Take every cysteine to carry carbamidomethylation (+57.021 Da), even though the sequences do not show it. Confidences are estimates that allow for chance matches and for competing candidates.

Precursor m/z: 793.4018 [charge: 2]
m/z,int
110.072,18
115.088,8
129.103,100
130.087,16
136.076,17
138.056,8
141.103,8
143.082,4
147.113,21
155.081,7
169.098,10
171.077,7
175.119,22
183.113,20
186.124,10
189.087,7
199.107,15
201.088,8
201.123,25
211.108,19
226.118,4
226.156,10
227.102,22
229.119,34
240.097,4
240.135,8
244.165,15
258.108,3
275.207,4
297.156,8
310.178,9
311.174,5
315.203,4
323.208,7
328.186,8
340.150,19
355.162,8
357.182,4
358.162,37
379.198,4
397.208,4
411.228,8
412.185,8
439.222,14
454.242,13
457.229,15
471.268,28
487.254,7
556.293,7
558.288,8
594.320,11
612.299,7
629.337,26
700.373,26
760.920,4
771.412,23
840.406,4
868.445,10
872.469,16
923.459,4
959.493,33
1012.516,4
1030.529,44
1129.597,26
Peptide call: EVEVVASTAAGTPAQR
How sure: high
Formula: C66H112N20O25; Calculated mass: 1584.8107 Da; Precursor error: -13.7 ppm; Share of listed intensity explained: 56%; Bond coverage: 10 of 15; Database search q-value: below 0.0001; From protein: KN motif and ankyrin repeat domain-containing protein 2 (KANK2, A0ABI7YVR2); Residues: 338-353; Species: Felis catus; Precursor neutral mass: 1584.789 Da
Marked peaks: y1 +R = 175.119; y4 +PAQ = 471.268; y6 +GT = 629.337; y7 +A = 700.373; y8 +A = 771.412; y10 +ST = 959.493; y11 +A = 1030.529; y12 +V = 1129.597; b2 +EV = 229.119; b3 +E = 358.162; b4 +V = 457.229; b5 +V = 556.293; y4-NH3 = 454.242; y11-H2O = 1012.516; b2-H2O = 211.108; b3-H2O = 340.150; b4-H2O = 439.222; b9-H2O = 868.445; a2 = 201.123; internal AA-CO = 115.088; internal PA-CO = 141.103; internal AA = 143.082; internal PA = 169.098; internal ST-H2O = 171.077; internal ST = 189.087; internal TP = 199.107; internal PAQ = 297.156; internal VEV-H2O = 310.178; internal VEV = 328.186

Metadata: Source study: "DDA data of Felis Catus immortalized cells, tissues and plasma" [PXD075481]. The sample originates from Felis catus. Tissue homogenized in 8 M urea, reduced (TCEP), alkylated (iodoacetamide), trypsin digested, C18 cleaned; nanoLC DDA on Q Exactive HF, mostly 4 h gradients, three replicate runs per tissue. The sample: material: brain tissue; health: healthy. Cleaved with trypsin. The mass spectrometer used was Q Exactive HF, with HCD as the fragmentation method.